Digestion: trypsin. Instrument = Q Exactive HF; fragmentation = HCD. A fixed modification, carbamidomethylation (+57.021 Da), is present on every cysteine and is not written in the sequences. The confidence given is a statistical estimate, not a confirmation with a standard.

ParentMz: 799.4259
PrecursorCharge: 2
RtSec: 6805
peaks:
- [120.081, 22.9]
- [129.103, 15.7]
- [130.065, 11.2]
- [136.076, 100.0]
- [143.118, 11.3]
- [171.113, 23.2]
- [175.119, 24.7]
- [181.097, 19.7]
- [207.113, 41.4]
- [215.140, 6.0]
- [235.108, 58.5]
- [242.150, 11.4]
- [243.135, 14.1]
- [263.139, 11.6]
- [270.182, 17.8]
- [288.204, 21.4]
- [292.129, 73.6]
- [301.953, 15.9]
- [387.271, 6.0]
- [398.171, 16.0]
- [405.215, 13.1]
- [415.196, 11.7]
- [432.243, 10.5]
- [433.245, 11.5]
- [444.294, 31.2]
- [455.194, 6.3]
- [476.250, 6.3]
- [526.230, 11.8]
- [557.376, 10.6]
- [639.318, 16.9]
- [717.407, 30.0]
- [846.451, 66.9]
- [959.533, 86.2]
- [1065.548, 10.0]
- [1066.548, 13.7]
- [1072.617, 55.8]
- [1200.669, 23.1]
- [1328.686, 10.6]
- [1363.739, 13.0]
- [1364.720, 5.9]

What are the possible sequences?
AYYQLLECLGVIR
Certainty: 0.99

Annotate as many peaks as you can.
y1 175.119, y2 288.204, y3 387.271, y4 444.294, y5 557.376, y6 717.407, y7 846.451, y8 959.533, y9 1072.617, y10 1200.669, y11 1363.739, b2 235.108, b3 398.171, b4 526.230, b5 639.318, a2 207.113, internal LE-CO 215.140, internal QL 242.150, internal LE 243.135, internal YQ 292.129, internal YQL 405.215, internal YYQ 455.194, imm. Y 136.076
Likely interfering peptide: AVVYVYELIDGEVK/2 at m/z 798.93, with b2 171.113, b3 270.182, y4 432.243, b4 433.245, y9 1065.548